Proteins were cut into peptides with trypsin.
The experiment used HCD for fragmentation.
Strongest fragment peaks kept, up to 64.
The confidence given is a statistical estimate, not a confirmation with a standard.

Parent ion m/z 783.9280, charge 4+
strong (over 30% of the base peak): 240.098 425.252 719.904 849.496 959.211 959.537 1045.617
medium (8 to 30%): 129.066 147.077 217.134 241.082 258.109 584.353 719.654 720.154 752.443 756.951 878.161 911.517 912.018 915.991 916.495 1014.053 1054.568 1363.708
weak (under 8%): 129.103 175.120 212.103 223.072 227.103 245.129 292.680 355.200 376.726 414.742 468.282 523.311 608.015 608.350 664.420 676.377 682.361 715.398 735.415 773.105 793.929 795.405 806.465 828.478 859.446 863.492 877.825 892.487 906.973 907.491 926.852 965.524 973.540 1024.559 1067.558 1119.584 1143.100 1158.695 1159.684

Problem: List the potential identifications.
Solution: EQPFSQVLRPEPPDPEKLPVPPAPPSKR (0.99)

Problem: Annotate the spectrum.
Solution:
mz,ion
175.120,y1+
584.353,y5+
292.680,y5++
752.443,y7+
376.726,y7++
849.496,y8+
425.252,y8++
1045.617,y10+
523.311,y10++
1158.695,y11+
756.951,y14++
911.517,y17++
608.015,y17+++
1024.559,y19++
735.415,y20+++
773.105,y21+++
877.825,y24+++
926.852,y25+++
959.211,y26+++
719.654,y26++++
258.109,b2+
240.098,b2-H2O+
241.082,b2-NH3+
1067.558,b9-H2O+
1363.708,b25-NH3++
217.134,internal PF-CO
227.103,internal PE
245.129,internal PF
355.200,internal PEK
468.282,internal PEKL
608.350,y17+++ 13C
719.904,y26++++ 13C
720.154,y26++++ 13C2
878.161,y24+++ 13C
912.018,y17++ 13C
959.537,y26+++ 13C